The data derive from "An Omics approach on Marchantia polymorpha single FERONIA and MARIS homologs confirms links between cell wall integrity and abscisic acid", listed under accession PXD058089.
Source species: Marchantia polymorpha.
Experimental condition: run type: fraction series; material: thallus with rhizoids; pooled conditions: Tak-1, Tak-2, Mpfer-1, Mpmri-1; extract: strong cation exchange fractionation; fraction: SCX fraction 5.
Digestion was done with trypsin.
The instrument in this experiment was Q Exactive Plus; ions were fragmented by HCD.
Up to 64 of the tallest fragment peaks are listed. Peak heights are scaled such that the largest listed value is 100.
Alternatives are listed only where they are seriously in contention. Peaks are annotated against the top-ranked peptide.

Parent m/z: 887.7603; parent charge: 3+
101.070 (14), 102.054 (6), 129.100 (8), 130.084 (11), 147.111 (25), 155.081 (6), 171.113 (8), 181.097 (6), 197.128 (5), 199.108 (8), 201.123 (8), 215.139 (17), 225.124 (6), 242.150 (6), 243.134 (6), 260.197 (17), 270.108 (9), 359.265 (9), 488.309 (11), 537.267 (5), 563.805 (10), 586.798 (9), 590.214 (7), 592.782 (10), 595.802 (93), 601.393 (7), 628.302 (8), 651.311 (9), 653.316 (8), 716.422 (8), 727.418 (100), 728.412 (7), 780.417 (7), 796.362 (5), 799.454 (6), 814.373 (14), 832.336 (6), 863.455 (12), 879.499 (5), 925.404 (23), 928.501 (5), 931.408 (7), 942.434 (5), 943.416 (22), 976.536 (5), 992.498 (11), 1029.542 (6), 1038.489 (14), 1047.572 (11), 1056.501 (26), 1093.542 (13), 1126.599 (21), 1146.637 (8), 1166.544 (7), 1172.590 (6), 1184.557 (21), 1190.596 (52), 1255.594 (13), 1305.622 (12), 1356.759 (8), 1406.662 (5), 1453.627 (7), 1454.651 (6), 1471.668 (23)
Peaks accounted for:
Imm-Q 101.070
a1 102.054
y1-H2O 129.100
y1-NH3 130.084
y1 147.111
internal PT-CO 171.113
internal PT-H2O 181.097
internal PT 199.108
a2 215.139
b2-H2O 225.124
internal LQ 242.150
b2 243.134
y2 260.197
y3 359.265
y4 488.309
y10-CH4SO^2 563.805
y10-H2O^2 586.798
internal PTEM(ox)D 590.214
b10^2 592.782
y10^2 595.802
y5 601.393
b11^2 628.302
b6 651.311
y11^2 653.316
y6 716.422
b7-H2O 796.362
y7-CH4SO 799.454
b7 814.373
y7 863.455
b8-H2O 925.404
y8-CH4SO 928.501
b8 943.416
y8 992.498
y9-CH4SO 1029.542
b9-H2O 1038.489
b9 1056.501
y9 1093.542
y10-CH4SO 1126.599
b10-H2O 1166.544
y10-H2O 1172.590
b10 1184.557
y10 1190.596
b11 1255.594
y11 1305.622
y12 1406.662
b13-NH3 1454.651
b13 1471.668
Best candidate: ELDGVHYELQATDPTEM(ox)DIEVIK
Probability: 99%
Formula: C115H181N27O43S
Theoretical neutral mass: 2660.2527 Da
Precursor mass error: +2.4 ppm
Share of listed intensity explained: 76%
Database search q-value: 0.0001
Organism: Marchantia polymorpha
Observed mass: 2660.259 Da
Stretches of unproven order: E1-L2, D3-H6